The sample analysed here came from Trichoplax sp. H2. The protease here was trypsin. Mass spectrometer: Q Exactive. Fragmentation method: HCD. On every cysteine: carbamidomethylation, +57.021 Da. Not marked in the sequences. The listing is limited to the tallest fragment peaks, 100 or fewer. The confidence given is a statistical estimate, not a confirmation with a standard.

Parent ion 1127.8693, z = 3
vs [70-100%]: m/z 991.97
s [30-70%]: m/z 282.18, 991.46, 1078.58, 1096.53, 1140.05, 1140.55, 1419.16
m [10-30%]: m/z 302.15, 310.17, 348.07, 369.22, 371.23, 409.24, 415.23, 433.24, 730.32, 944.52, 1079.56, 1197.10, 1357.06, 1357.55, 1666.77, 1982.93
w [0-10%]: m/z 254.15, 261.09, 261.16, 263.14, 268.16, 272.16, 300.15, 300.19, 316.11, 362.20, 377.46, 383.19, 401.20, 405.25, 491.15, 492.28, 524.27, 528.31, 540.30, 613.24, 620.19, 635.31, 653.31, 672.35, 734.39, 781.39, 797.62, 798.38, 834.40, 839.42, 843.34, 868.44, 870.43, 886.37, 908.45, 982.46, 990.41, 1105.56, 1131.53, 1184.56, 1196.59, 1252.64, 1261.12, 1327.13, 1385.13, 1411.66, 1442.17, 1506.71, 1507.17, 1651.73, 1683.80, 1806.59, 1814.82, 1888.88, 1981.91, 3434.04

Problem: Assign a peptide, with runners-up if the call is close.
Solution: {"VSLAEDDMEISPLPAFGEDDATPLSKEDVYK": "99%"}

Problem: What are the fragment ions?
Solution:
mz,ion
310.17,y2
409.24,y3
524.27,y4
653.31,y5
781.39,y6
868.44,y7
1078.58,y9
1666.77,y15
1981.91,y18
991.46,y18(2+)
1096.53,y20(2+)
1140.05,y21(2+)
1196.59,y22(2+)
1261.12,y23(2+)
300.19,b3
371.23,b4
730.32,b7
990.41,b9
635.31,y5-18
982.46,y18-18(2+)
1131.53,y21-17(2+)
282.18,b3-18
843.34,b8-18
254.15,internal SLA-18
272.16,internal SLA
316.11,internal AED
401.20,internal SLAE
1140.55,y21(2+) isotope
1982.93,y18 isotope

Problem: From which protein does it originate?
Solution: Fatty acid synthase (TRIADDRAFT_31339, B3S912, Trichoplax adhaerens), residues 972 to 1002.